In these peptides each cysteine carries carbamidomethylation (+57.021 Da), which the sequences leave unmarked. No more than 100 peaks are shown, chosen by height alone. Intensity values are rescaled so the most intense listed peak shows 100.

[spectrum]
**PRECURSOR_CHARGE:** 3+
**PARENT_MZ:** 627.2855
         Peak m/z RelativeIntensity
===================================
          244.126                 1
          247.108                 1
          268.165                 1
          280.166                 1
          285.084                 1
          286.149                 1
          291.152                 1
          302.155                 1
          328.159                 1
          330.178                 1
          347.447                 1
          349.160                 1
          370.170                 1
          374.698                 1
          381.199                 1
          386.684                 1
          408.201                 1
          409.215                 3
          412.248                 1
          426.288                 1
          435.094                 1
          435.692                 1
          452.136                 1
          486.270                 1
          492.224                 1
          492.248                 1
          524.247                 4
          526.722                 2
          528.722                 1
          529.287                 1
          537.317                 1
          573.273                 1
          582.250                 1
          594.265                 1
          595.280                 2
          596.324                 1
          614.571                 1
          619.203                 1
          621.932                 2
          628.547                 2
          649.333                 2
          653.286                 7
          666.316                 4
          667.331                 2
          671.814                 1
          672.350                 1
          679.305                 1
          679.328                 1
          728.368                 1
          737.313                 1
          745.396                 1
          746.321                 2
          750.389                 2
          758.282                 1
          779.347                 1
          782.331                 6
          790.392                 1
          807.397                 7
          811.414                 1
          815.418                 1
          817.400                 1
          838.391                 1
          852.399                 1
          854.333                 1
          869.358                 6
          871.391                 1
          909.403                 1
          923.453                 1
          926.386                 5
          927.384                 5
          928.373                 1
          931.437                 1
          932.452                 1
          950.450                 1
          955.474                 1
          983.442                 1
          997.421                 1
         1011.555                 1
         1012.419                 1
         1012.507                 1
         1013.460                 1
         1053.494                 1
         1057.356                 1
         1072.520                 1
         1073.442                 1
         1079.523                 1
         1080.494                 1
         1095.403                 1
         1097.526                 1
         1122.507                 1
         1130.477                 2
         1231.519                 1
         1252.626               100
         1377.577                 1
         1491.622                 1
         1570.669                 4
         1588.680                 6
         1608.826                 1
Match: KYPPYTGFGSEEDSFR (almost certain, 99%)
Modifications: none | Formula: C86H118N20O28 | Explained intensity: 27% | Bond coverage: 12 of 15 | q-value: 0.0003 | Protein's organism: Mus musculus | Measured neutral mass: 1878.835 Da | Residues whose order the peaks leave open: K1-Y2, S14-R16
Fragment assignments: 409.215 y3, 486.270 b4, 524.247 y4, 528.722 y9-NH3(2+), 649.333 b5, 653.286 y5, 737.313 y13-H2O(2+), 746.321 y13(2+), 750.389 b6, 782.331 y6, 790.392 b7-NH3, 807.397 b7, 869.358 y7, 926.386 y8, 927.384 y8 isotope, 1073.442 y9, 1080.494 b10-H2O, 1130.477 y10, 1231.519 y11, 1377.577 y12-NH3, 1491.622 y13, 1570.669 y14-H2O, 1588.680 y14

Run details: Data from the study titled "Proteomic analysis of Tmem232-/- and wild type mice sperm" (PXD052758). The sample comes from Mus musculus. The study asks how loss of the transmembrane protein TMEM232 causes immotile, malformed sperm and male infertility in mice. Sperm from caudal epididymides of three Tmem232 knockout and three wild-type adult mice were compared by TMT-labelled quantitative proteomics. Conditions of this sample: material: sperm from caudal epididymis; time: 8 weeks old; multiplexed genotypes: Tmem232 knockout and wild type. Enzyme used for proteolysis: trypsin. Data acquired on timsTOF Pro. Fragment peaks have been charge-reduced to 1+ wherever their charge could be determined.